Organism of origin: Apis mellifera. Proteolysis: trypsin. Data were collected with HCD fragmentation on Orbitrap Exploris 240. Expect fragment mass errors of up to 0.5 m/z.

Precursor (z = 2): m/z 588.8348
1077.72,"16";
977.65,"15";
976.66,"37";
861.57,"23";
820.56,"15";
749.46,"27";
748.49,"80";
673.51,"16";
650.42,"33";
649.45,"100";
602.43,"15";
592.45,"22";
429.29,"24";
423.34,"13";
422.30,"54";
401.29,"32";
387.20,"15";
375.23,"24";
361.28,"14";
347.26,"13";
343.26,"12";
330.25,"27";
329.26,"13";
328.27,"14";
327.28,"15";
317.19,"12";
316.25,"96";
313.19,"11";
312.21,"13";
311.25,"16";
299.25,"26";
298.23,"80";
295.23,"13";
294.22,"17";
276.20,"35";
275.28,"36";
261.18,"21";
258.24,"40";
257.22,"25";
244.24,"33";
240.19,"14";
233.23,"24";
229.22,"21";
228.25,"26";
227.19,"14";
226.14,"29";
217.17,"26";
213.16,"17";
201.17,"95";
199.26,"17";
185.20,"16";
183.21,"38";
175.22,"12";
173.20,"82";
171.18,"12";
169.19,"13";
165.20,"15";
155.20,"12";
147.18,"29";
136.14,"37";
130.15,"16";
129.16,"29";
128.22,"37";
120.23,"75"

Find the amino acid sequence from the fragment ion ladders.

Precursor m/z 588.8348 at 2+ works out to 1175.655 Da neutral mass.

From a start of water plus a proton (19.018), the y ions read from the C-terminal end:
y1 147.18: +128.16 = K/Q
y2 275.28: +128.10 = K/Q
y3 422.30: +147.02 = F
y5 592.45: +170.15 = a gap that may be A + V, or G + L/I (this step gives no order)
y6 649.45: +57.00 = G
y7 748.49: +99.04 = V
y8 861.57: +113.08 = L/I
y9 976.66: +115.09 = D
y10 1077.72: +101.06 = T
Difference between MH+ and the last y ion: 98.94 = V

Series: b; read from: N-terminus; start: a proton (1.007):
b2 201.17: +200.16 = a gap that may be A + E, or C + P, or L/I + S, or T + V (this step gives no order)
b3 316.25: +115.08 = D
b4 429.29: +113.04 = L/I

Result: VTDLVG[170.15]F(K/Q)(K/Q), incomplete where a mass is shown. Any L could be I.

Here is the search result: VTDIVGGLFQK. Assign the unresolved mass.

Gap 170.15 -> GL (170.106)
Peptide mass: 1175.655 Da (calculated).

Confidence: 0.99
What each peak is: {"120.23": "immonium F", "147.18": "y1+", "173.20": "a2+", "183.21": "b2-H2O+", "201.17": "b2+", "257.22": "y2-H2O+", "258.24": "y2-NH3+", "275.28": "y2+", "298.23": "b3-H2O+", "316.25": "b3+", "401.29": "a4+", "422.30": "y3+", "423.34": "y3+ isotope", "429.29": "b4+", "592.45": "y5+", "649.45": "y6+", "650.42": "y6+ isotope", "748.49": "y7+", "749.46": "y7+ isotope", "861.57": "y8+", "976.66": "y9+", "977.65": "y9+ isotope", "1077.72": "y10+"}